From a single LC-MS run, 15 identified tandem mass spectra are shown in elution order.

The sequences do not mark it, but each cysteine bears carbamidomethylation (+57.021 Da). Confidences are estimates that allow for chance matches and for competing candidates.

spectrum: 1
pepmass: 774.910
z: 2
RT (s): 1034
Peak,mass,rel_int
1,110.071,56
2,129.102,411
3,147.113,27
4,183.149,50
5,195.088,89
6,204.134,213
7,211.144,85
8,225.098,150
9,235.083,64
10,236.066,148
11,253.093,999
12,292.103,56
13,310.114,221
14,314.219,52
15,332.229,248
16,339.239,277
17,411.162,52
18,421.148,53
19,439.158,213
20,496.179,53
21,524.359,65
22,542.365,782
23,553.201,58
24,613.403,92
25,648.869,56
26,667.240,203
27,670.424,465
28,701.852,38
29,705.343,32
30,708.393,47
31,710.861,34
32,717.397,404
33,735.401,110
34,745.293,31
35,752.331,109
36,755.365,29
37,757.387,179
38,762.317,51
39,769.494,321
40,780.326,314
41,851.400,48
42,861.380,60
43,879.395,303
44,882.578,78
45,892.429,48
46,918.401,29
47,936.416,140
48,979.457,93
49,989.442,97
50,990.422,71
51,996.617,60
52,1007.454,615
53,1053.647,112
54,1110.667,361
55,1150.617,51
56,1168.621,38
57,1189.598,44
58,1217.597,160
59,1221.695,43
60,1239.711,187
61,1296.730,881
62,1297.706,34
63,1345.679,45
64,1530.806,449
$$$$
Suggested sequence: DHGEGGNIVGAPLKGK (confidence 99%)
Intensity explained: 89%
Ions assigned: 110.071 imm(H); 129.102 y1-H2O; 147.113 y1; 183.149 int. PL-CO; 195.088 int. HG; 204.134 y2; 211.144 int. PL; 225.098 a2; 235.083 b2-H2O; 253.093 b2; 292.103 b3-H2O; 310.114 b3; 314.219 y3-H2O; 332.229 y3; 339.239 int. PLK; 411.162 a4; 421.148 b4-H2O; 439.158 b4; 496.179 b5; 542.365 y5; 553.201 b6; 613.403 y6; 648.869 y14++; 667.240 b7; 670.424 y7; 701.852 b15++; 708.393 y15-H2O++; 717.397 y15++; 752.331 a8; 762.317 b8-H2O; 769.494 y8; 780.326 b8; 851.400 a9; 861.380 b9-H2O; 879.395 b9; 882.578 y9; 918.401 b10-H2O; 936.416 b10; 979.457 a11; 989.442 b11-H2O; 990.422 b11-NH3; 996.617 y10; 1007.454 b11; 1053.647 y11; 1110.667 y12; 1189.598 a13; 1217.597 b13; 1221.695 y13-H2O; 1239.711 y13; 1296.730 y14; 1345.679 b14

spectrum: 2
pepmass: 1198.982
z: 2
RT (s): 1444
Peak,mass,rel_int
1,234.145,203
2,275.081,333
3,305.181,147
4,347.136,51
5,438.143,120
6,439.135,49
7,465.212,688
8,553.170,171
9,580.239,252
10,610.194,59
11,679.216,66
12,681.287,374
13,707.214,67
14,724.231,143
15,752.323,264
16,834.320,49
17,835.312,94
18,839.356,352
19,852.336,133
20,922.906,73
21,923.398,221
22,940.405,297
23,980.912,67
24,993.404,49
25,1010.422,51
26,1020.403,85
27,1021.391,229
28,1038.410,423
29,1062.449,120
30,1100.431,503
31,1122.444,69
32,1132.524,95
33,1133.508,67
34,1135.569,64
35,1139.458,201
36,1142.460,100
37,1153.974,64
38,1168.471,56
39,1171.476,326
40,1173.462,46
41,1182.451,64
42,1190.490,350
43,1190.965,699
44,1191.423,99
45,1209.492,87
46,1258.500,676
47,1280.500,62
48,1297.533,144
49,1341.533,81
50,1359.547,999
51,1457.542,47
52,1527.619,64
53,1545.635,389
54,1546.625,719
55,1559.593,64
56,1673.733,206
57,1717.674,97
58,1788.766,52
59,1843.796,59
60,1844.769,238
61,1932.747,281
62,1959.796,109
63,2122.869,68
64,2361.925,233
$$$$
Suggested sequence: NCYDGNKWTSACTSATDCASK (confidence 99%)
Intensity explained: 77%
Ions assigned: 234.145 y2; 275.081 b2; 305.181 y3; 438.143 b3; 465.212 y4; 553.170 b4; 580.239 y5; 610.194 b5; 681.287 y6; 707.214 b6-NH3; 724.231 b6; 752.323 y7; 834.320 b7-H2O; 835.312 b7-NH3; 839.356 y8; 852.336 b7; 922.906 y17++; 940.405 y9; 1020.403 b8-H2O; 1021.391 b8-NH3; 1038.410 b8; 1100.431 y10; 1122.444 b9-NH3; 1139.458 b9; 1171.476 y11; 1258.500 y12; 1280.500 b11-NH3; 1297.533 b11; 1341.533 y13-H2O; 1359.547 y13; 1457.542 b12; 1527.619 y14-H2O; 1545.635 y14; 1546.625 y14 M+1; 1673.733 y15; 1844.769 y17; 1932.747 b17; 1959.796 y18; 2122.869 y19

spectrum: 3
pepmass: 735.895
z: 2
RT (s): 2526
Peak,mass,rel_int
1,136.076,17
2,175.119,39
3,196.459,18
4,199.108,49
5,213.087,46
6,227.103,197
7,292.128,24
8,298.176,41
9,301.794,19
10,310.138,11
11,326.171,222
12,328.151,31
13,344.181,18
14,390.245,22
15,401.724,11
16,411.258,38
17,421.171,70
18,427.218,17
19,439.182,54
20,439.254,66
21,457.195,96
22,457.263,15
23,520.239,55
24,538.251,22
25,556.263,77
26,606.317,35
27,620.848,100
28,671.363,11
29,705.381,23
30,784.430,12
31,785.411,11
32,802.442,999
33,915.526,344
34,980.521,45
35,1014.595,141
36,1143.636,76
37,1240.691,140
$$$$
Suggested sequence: [+42.0106]-STPEVLPVSESKR (confidence 99%)
Intensity explained: 88%
Ions assigned: 175.119 y1; 199.108 int. TP; 213.087 b2-H2O; 227.103 int. PE; 310.138 b3-H2O; 326.171 int. PEV; 328.151 b3; 390.245 y3; 401.724 y7++; 427.218 int. TPEV; 439.182 b4-H2O; 439.254 int. PEVL; 457.195 b4; 538.251 b5-H2O; 556.263 b5; 606.317 y5; 620.848 y11++; 784.430 y7-H2O; 785.411 y7-NH3; 802.442 y7; 915.526 y8; 1014.595 y9; 1143.636 y10; 1240.691 y11

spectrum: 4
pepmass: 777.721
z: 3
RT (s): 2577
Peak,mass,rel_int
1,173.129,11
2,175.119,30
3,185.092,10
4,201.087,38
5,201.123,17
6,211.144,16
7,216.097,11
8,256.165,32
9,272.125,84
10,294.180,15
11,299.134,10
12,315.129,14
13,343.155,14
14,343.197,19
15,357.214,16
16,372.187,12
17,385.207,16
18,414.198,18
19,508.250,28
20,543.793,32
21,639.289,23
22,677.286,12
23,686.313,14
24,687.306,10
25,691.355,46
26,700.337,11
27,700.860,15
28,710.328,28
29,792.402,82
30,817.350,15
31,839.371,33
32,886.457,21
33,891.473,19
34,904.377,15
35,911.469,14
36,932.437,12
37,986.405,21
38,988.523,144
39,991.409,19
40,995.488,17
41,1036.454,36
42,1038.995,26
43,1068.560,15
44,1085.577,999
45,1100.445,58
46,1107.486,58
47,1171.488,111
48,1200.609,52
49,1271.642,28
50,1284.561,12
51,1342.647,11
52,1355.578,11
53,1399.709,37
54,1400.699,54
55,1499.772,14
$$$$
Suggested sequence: AALSSMGSQVGAADPPVTGAEMKR (confidence 90%)
Intensity explained: 62%
Ions assigned: 173.129 int. LS-CO; 175.119 y1; 201.123 int. LS; 216.097 int. SQ; 256.165 b3; 294.180 int. PPV; 315.129 int. GAAD; 343.197 b4; 372.187 int. GSQV; 687.306 b8-H2O; 691.355 y6; 792.402 y7; 891.473 y8; 988.523 y9; 1085.577 y10; 1200.609 y11; 1271.642 y12; 1399.709 y14
Another precursor seems to contribute: AEAIANM[+15.9949]EAMGFER [z=2] - 201.087 b2; 272.125 b3; 385.207 b4; 508.250 y4; 639.289 y5; 710.328 y6; 839.371 y7; 986.405 y8; 1100.445 y9; 1171.488 y10

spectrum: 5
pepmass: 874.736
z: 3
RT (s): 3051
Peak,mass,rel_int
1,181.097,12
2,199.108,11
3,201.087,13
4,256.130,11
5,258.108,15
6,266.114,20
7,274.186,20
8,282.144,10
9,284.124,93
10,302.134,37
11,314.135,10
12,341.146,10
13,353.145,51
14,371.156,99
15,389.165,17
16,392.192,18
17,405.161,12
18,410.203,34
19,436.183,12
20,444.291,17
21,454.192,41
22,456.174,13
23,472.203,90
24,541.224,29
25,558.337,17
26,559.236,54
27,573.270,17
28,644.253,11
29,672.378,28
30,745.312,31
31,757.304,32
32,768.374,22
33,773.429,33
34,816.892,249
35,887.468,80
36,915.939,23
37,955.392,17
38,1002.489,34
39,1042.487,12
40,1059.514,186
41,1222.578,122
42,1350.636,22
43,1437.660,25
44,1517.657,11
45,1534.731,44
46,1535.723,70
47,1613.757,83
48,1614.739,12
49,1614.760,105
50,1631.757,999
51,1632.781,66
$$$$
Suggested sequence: [+42.0106]-ASTSTSTDPTPPSQYGDNTNNGIVR (confidence 99%)
Intensity explained: 77%
Ions assigned: 181.097 int. PT-H2O; 199.108 int. PT; 201.087 b2; 274.186 y2; 282.144 int. PPS; 284.124 b3-H2O; 302.134 b3; 314.135 int. TDP; 371.156 b4-H2O; 389.165 b4; 405.161 int. TSTD; 410.203 int. PPSQ; 436.183 int. SQYG; 444.291 y4; 472.203 b5-H2O; 558.337 y5; 559.236 b6-H2O; 672.378 y6; 773.429 y7; 887.468 y8; 1002.489 y9; 1042.487 y10-NH3; 1059.514 y10; 1222.578 y11; 1350.636 y12; 1437.660 y13; 1534.731 y14; 1535.723 y14 M+1; 1613.757 y15-H2O; 1614.760 y15-NH3; 1631.757 y15

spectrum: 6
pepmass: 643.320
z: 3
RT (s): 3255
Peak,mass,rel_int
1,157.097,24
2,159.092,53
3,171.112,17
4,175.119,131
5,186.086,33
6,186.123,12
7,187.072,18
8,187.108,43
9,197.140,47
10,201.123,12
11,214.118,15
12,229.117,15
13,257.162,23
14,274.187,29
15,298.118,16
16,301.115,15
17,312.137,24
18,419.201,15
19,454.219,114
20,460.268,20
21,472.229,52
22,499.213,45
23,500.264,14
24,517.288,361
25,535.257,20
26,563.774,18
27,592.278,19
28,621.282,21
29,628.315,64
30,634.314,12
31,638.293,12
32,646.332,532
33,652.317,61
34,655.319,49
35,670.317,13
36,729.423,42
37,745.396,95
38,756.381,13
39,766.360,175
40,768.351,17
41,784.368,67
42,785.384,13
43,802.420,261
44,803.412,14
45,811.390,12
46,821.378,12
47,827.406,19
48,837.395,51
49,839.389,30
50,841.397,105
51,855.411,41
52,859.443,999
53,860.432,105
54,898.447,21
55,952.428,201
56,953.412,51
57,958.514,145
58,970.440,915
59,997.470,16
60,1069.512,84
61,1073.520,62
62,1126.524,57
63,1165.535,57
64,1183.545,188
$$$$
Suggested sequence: EWRPTNADVGGVEGWVR (confidence 99%)
Intensity explained: 89%
Ions assigned: 157.097 int. VG; 159.092 imm(W); 175.119 y1; 186.086 int. NA; 187.072 int. AD; 201.123 int. VE-CO; 214.118 int. VGG; 229.117 int. VE; 257.162 y2-NH3; 274.187 y2; 298.118 b2-H2O; 301.115 int. NAD; 419.201 b7-H2O++; 454.219 b3-H2O; 460.268 y3; 472.229 b3; 499.213 int. PTNAD; 500.264 y4-NH3; 517.288 y4; 535.257 b9++; 563.774 b10++; 592.278 b11++; 628.315 y5-H2O; 646.332 y5; 652.317 b5-H2O; 745.396 y6; 756.381 a6; 766.360 b6-H2O; 784.368 b6; 785.384 y7-NH3; 802.420 y7; 837.395 b7-H2O; 855.411 b7; 859.443 y8; 952.428 b8-H2O; 953.412 b8-NH3; 958.514 y9; 970.440 b8; 1069.512 b9; 1073.520 y10; 1126.524 b10; 1165.535 b11-H2O; 1183.545 b11

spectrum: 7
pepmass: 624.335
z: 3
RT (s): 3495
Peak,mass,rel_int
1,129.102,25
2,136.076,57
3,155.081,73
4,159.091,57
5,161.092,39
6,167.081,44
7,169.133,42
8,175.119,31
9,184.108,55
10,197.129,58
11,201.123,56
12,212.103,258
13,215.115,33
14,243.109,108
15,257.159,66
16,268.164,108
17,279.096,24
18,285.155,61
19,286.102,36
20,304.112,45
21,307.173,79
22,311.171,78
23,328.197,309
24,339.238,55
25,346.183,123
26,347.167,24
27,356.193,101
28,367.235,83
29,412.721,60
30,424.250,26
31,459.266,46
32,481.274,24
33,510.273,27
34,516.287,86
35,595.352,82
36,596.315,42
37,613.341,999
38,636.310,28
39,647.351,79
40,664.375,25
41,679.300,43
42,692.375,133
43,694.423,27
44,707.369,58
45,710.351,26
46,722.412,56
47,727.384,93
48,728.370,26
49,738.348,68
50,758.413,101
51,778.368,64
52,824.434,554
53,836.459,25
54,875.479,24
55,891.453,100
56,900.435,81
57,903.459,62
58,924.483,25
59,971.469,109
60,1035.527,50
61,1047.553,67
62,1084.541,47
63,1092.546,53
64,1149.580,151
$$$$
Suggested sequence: AGGGLPGLVGGPNPNPGLGGGR (confidence 99%)
Intensity explained: 70%
Ions assigned: 155.081 int. PG; 175.119 y1; 184.108 int. PN-CO; 212.103 int. PN; 215.115 y2-NH3; 243.109 b4; 268.164 int. GLP; 285.155 int. GGGL; 307.173 y7++; 311.171 int. VGGP; 328.197 a5; 346.183 y4; 356.193 b5; 367.235 int. PGLV; 412.721 y9++; 459.266 y5; 481.274 int. PGLVGG; 516.287 y6; 596.315 y7-NH3; 613.341 y7; 694.423 a9; 710.351 y8-NH3; 722.412 b9; 727.384 y8; 758.413 y17++; 824.434 y9; 836.459 b11; 1035.527 y11; 1047.553 b13; 1092.546 y12; 1149.580 y13

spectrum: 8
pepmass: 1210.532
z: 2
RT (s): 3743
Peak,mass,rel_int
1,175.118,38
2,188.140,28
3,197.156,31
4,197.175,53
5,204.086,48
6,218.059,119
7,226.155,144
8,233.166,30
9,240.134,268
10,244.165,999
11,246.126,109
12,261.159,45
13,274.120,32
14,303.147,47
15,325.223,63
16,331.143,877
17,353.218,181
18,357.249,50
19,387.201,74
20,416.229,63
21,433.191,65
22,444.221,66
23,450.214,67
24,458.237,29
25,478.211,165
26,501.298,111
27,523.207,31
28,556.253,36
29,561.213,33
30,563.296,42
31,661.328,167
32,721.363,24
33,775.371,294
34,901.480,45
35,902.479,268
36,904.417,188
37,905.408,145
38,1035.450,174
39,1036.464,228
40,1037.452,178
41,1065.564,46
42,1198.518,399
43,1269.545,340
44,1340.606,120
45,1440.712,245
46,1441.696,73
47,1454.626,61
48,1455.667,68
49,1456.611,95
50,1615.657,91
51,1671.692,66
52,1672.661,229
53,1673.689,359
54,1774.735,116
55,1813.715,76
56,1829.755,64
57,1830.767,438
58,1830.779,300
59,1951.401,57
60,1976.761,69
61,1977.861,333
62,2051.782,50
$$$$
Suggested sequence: IGCIFGTGCNAAYMENCGSIPK (confidence 99%)
Intensity explained: 53%
Ions assigned: 218.059 int. GC; 226.155 y2-H2O; 244.165 y2; 246.126 int. CI-CO; 261.159 int. IF; 274.120 int. CI; 303.147 a3; 331.143 b3; 357.249 y3; 416.229 a4; 444.221 b4; 478.211 int. GCIF; 501.298 y5; 661.328 y6; 775.371 y7; 904.417 y8; 1035.450 y9; 1036.464 y19-H2O++; 1198.518 y10; 1269.545 y11; 1340.606 y12; 1454.626 y13; 1671.692 y15; 1829.755 y17; 1976.761 b18

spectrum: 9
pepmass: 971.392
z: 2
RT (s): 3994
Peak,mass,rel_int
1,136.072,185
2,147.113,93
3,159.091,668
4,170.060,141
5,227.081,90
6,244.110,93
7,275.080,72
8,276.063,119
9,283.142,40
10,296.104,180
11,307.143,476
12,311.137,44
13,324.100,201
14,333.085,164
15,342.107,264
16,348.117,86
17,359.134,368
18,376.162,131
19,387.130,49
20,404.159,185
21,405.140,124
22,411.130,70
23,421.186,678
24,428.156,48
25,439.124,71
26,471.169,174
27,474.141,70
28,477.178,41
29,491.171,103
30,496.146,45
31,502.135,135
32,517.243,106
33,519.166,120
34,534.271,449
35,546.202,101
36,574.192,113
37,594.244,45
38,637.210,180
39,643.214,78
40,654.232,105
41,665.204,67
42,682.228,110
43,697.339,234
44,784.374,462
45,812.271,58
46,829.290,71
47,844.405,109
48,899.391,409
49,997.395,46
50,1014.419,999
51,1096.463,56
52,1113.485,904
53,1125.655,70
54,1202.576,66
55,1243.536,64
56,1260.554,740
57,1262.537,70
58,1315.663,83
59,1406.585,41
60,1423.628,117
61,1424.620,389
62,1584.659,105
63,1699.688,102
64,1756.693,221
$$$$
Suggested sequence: WGDCYFVDDSYLNCK (confidence 99%)
Intensity explained: 68%
Ions assigned: 147.113 y1; 159.091 imm(W); 244.110 b2; 275.080 int. NC; 276.063 int. DC; 283.142 int. YF-CO; 296.104 int. CY-CO; 307.143 y2; 311.137 int. YF; 324.100 int. CY; 333.085 int. GDC; 359.134 b3; 404.159 y3-NH3; 421.186 y3; 471.169 int. CYF; 491.171 a4; 496.146 int. GDCY; 517.243 y4-NH3; 519.166 b4; 534.271 y4; 654.232 a5; 682.228 b5; 697.339 y5; 829.290 b6; 899.391 y7; 997.395 y8-NH3; 1014.419 y8; 1096.463 y9-NH3; 1113.485 y9; 1243.536 y10-NH3; 1260.554 y10; 1406.585 y11-NH3; 1423.628 y11

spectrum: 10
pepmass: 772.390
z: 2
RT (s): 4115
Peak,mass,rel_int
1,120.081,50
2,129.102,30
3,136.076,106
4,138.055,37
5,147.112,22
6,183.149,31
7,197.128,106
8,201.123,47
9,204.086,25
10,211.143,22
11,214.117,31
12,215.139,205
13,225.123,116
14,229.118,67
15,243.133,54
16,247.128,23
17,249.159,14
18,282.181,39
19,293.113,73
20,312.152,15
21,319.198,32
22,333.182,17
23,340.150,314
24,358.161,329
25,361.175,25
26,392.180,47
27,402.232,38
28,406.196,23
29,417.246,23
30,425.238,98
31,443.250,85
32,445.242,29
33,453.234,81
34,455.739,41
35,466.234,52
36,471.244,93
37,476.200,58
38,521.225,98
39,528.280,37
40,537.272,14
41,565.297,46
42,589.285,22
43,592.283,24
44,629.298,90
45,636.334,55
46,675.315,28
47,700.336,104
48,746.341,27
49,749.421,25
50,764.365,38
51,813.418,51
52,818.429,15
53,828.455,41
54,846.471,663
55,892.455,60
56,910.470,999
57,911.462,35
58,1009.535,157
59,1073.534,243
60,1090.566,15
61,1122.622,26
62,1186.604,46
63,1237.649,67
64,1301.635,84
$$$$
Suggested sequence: EIDLYPLAYM[+15.9949]TAK (confidence 99%)
Intensity explained: 83%
Ions assigned: 129.102 y1-H2O; 136.076 imm(Y); 147.112 y1; 183.149 int. PL-CO; 201.123 y2-NH3; 211.143 int. PL; 215.139 a2; 225.123 b2-H2O; 229.118 int. ID; 243.133 b2; 282.181 int. PLA; 319.198 y3; 340.150 b3-H2O; 358.161 b3; 392.180 int. DLY; 402.232 y4-CH4SO; 443.250 a4; 445.242 int. YPLA; 453.234 b4-H2O; 455.739 y8++; 466.234 y4; 471.244 b4; 537.272 y9++; 565.297 y5-CH4SO; 592.283 int. PLAYM[+15.9949]; 629.298 y5; 636.334 y6-CH4SO; 700.336 y6; 749.421 y7-CH4SO; 813.418 y7; 846.471 y8-CH4SO; 892.455 y8-H2O; 910.470 y8; 1009.535 y9-CH4SO; 1073.534 y9; 1122.622 y10-CH4SO; 1186.604 y10; 1237.649 y11-CH4SO; 1301.635 y11

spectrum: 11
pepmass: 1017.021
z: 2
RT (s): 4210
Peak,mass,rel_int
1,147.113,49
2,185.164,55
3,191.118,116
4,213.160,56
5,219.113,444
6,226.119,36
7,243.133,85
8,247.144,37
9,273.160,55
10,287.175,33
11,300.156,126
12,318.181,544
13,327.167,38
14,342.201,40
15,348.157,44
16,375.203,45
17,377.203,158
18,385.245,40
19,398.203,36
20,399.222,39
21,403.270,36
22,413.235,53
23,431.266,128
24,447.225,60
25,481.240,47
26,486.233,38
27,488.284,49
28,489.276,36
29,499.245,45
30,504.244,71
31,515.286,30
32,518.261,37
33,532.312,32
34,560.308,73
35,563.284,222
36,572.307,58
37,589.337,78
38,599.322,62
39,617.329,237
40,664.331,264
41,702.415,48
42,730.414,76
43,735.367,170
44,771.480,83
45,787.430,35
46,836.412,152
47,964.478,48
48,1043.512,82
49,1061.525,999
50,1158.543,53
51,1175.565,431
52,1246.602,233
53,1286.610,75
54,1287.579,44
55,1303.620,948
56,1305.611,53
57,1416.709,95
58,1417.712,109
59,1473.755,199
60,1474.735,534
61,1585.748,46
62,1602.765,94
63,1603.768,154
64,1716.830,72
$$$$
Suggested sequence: AFVLEGIGANPQTATWTEK (confidence 99%)
Intensity explained: 80%
Ions assigned: 147.113 y1; 185.164 int. VL-CO; 191.118 a2; 213.160 int. VL; 219.113 b2; 226.119 int. PQ; 243.133 int. LE; 247.144 int. FV; 300.156 int. LEG; 318.181 b3; 327.167 int. PQT; 342.201 int. VLE; 377.203 y3; 398.203 int. PQTA; 399.222 int. VLEG; 403.270 a4; 431.266 b4; 532.312 a5; 560.308 b5; 563.284 y4; 589.337 a6; 599.322 b6-H2O; 617.329 b6; 664.331 y5; 702.415 a7; 730.414 b7; 735.367 y6; 787.430 b8; 836.412 y7; 964.478 y8; 1043.512 y9-H2O; 1061.525 y9; 1158.543 y10-NH3; 1175.565 y10; 1246.602 y11; 1286.610 y12-NH3; 1303.620 y12; 1416.709 y13; 1417.712 y13 M+1; 1585.748 y15-NH3; 1602.765 y15; 1603.768 y15 M+1

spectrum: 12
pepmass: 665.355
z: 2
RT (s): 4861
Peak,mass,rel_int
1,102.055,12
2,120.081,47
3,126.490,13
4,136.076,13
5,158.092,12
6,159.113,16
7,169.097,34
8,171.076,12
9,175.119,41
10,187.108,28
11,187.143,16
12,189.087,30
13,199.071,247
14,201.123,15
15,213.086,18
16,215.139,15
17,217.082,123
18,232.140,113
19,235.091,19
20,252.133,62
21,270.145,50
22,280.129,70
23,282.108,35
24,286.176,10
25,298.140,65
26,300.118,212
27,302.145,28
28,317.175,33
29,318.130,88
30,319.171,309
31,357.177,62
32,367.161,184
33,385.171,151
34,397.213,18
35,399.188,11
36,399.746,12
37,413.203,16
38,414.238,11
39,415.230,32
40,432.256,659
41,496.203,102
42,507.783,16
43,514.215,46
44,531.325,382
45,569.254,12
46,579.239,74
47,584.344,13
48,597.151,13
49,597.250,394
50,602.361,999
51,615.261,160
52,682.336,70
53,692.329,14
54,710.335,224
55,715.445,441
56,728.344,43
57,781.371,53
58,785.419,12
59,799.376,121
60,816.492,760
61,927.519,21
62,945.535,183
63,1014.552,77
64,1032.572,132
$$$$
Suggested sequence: [-17.0265]-QSVSETIAVLSGR (confidence 99%)
Intensity explained: 93%
Ions assigned: 102.055 imm(E); 158.092 y1-NH3; 159.113 int. SV-CO; 169.097 int. SV-H2O; 171.076 a2; 175.119 y1; 187.108 int. SV; 187.143 int. TI-CO; 189.087 int. SE-CO; 199.071 b2; 201.123 int. LS; 215.139 int. TI; 217.082 int. SE; 232.140 y2; 270.145 a3; 280.129 b3-H2O; 286.176 int. TIA; 298.140 b3; 300.118 int. SET-H2O; 302.145 y3-NH3; 318.130 int. SET; 319.171 y3; 357.177 a4; 367.161 b4-H2O; 385.171 b4; 399.746 y8-H2O++; 415.230 y4-NH3; 432.256 y4; 496.203 b5-H2O; 507.783 y10-H2O++; 514.215 b5; 531.325 y5; 584.344 y6-H2O; 597.250 b6-H2O; 602.361 y6; 615.261 b6; 710.335 b7-H2O; 715.445 y7; 728.344 b7; 781.371 b8-H2O; 799.376 b8; 816.492 y8; 927.519 y9-H2O; 945.535 y9; 1014.552 y10-H2O; 1032.572 y10

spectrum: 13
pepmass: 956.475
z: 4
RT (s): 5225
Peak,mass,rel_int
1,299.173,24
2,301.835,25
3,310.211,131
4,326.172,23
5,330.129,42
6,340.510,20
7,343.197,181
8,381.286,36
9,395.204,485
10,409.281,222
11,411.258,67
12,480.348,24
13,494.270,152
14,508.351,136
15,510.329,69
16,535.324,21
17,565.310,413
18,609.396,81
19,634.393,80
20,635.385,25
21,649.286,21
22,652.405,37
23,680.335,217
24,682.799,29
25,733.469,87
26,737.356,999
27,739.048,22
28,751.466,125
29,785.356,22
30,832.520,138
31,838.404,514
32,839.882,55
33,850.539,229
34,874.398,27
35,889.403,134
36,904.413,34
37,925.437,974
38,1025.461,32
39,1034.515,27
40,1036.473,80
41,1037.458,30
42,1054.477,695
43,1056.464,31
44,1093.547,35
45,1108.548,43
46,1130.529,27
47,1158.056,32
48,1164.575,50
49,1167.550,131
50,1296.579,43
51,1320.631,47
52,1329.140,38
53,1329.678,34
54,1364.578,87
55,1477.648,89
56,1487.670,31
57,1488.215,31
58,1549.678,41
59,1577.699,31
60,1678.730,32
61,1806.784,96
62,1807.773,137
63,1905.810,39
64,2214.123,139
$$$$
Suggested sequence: LQTPLVVVPNPTLM[+15.9949]DNHQAELAEELESTGDAVYGR (confidence 90%)
Intensity explained: 78%
Ions assigned: 310.211 int. PLV; 326.172 b3-NH3; 330.129 int. AEE; 343.197 b3; 395.204 y3; 409.281 int. PLVV; 411.258 int. TPLV; 494.270 y4; 508.351 int. PLVVV; 535.324 b5-H2O; 565.310 y5; 634.393 b6-H2O; 652.405 b6; 680.335 y6; 737.356 y7; 751.466 b7; 832.520 b8-H2O; 838.404 y8; 850.539 b8; 925.437 y9; 1036.473 y10-H2O; 1037.458 y10-NH3; 1054.477 y10; 1167.550 y11; 2214.123 b20

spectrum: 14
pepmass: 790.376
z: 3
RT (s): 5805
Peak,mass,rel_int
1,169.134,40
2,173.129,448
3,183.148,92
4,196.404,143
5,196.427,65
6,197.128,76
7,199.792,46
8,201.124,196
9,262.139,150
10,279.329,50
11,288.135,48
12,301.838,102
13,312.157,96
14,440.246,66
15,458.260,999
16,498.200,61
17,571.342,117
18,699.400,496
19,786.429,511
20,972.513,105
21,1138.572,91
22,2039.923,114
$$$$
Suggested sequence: SLFTDDACVWTTWSGALPVDK (confidence 90%)
Intensity explained: 79%
Ions assigned: 169.134 int. PV-CO; 173.129 a2; 197.128 int. PV; 201.124 b2; 262.139 y2; 288.135 int. WT; 440.246 y4-H2O; 458.260 y4; 571.342 y5; 699.400 y7; 786.429 y8; 972.513 y9

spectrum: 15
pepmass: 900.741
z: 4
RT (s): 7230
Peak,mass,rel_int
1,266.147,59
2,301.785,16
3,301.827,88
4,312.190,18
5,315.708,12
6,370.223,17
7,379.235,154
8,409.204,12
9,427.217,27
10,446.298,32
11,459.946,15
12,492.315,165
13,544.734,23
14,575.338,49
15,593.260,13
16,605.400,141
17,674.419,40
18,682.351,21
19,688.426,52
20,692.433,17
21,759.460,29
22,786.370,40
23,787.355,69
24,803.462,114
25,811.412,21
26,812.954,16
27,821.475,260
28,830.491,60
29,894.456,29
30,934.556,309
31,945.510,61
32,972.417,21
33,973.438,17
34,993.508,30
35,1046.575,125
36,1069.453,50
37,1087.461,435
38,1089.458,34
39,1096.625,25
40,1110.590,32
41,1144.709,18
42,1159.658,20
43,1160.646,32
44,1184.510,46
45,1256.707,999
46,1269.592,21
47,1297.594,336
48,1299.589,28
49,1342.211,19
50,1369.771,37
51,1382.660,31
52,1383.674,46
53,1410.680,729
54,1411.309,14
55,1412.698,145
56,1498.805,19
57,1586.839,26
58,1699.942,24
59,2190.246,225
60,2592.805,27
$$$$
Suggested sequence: ADDTRVEGQDPLIPPALLISEIPITDAALETVVK (confidence 90%)
Intensity explained: 70%
Ions assigned: 266.147 int. PPA; 312.190 int. PIT; 379.235 int. IPPA; 427.217 int. SEIP; 446.298 y4; 492.315 int. PPALL; 575.338 y5; 605.400 int. PPALLI; 688.426 y6; 759.460 y7; 787.355 b7; 830.491 y8; 945.510 y9; 1046.575 y10; 1069.453 b10-H2O; 1087.461 b10; 1159.658 y11; 1184.510 b11; 1256.707 y12; 1297.594 b12; 1369.771 y13; 1410.680 b13; 2190.246 y21

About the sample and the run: Species of origin: Sordaria macrospora. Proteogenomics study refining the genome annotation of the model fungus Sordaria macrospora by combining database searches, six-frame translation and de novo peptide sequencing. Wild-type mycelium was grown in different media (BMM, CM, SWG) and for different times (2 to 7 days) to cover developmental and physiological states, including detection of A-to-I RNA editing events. Sample conditions: strain: R19027 (wild type); genotype: wild type; genome: PRJNA391581; material: mycelium; time: 7 days; medium: BMM liquid medium; method: trypsin digestion, pH 8. Digestion: trypsin.